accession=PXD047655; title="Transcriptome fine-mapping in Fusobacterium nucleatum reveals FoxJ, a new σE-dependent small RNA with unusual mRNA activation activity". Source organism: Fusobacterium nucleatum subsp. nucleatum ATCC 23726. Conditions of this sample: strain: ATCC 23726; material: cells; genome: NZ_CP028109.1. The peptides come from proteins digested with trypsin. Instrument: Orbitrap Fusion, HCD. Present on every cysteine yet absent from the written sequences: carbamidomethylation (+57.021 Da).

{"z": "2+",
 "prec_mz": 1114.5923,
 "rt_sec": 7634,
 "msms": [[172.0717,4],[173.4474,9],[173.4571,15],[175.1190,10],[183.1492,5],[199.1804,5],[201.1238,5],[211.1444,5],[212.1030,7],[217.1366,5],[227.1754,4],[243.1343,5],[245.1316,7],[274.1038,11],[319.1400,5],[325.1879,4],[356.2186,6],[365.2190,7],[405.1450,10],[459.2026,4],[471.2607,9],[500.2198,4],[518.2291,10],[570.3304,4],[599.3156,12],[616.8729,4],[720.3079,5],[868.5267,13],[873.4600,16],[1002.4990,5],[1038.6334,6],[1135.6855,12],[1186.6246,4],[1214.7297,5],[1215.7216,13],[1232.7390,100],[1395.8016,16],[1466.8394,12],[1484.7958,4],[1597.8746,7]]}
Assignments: {"175.1190": "y1", "868.5267": "y8", "1038.6334": "y10", "1135.6855": "y11", "1232.7390": "y12", "616.8729": "y12++", "1395.8016": "y13", "1466.8394": "y14", "1597.8746": "y15", "201.1238": "b2", "518.2291": "b5", "1214.7297": "y12-H2O", "1215.7216": "y12-NH3", "500.2198": "b5-H2O", "183.1492": "int. IP-CO", "199.1804": "int. II-CO", "211.1444": "int. IP", "217.1366": "int. MI-CO", "227.1754": "int. II", "245.1316": "int. MI", "274.1038": "int. SGE", "365.2190": "int. PPGI", "405.1450": "int. SGEM"}
Proposed peptides:
  ISGEMIMAYPPGIPIIIAGER | 99%
Mods: none
Molecular formula: C101H166N24O28S2
Mass error: -2.0 ppm
Backbone bonds with an ion: 10 of 20
Precursor neutral mass: 2227.170 Da